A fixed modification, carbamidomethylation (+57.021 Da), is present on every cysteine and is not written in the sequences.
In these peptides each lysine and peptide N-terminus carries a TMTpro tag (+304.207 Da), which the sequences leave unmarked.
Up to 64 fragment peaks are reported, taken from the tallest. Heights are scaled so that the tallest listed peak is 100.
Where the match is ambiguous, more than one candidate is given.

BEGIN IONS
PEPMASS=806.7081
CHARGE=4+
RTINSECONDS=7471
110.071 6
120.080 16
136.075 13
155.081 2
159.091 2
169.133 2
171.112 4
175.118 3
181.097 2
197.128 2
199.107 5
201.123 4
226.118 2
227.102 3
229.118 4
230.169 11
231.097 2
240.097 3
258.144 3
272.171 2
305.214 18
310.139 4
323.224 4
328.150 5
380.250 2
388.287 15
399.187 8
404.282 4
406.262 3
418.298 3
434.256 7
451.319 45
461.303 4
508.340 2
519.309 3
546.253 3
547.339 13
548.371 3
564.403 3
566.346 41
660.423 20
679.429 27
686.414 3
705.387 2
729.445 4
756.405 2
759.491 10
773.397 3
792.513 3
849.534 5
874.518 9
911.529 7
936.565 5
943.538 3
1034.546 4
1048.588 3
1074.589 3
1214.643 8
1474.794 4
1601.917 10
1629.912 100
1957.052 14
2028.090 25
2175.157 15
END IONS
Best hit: ELLVDCYKPTEAFISGLLDK (secure, 99%)
Mods: only the fixed ones; Formula: C129[13C]21H242N26[15N]6O42S; Theoretical neutral mass: 3222.8032 Da; Mass error: +0.0 ppm; Explained intensity: 78%; Backbone bonds with an ion: 16 of 19; Protein: Protein phosphatase 1 regulatory subunit 14B (Ppp1r14b, Q62084); Position in protein: 115-134; Organism: Mus musculus; Neutral mass: 3222.803 Da; Order taken from the database: Y7-K8, P9-E11
Peaks accounted for: 451.319 [y1]; 566.346 [y2]; 679.429 [y3]; 792.513 [y4]; 849.534 [y5]; 936.565 [y6]; 434.256 [b1]; 547.339 [b2]; 660.423 [b3]; 759.491 [b4]; 874.518 [b5]; 1034.546 [b6]; 1629.912 [b8]; 1957.052 [b11]; 2028.090 [b12]; 2175.157 [b13]; 406.262 [a1]; 1601.917 [a8]; 171.112 [internal GL]; 181.097 [internal PT-18]; 199.107 [internal PT]; 201.123 [internal IS]; 229.118 [internal LD]; 231.097 [internal TE]; 258.144 [internal ISG]; 310.139 [internal PTE-18]; 328.150 [internal PTE]; 399.187 [internal PTEA]; 546.253 [internal PTEAF]; 756.405 [internal CYK]; 120.080 [imm. F]; 136.075 [imm. Y]; 305.214 [cleaved tag]

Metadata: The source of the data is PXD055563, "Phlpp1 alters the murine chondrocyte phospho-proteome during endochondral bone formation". Biological source: Mus musculus. The sample: material: chondrocytes; extract: total protein (unenriched); fraction: 12. Protein digestion was performed with trypsin. Instrument used: Orbitrap Fusion Lumos.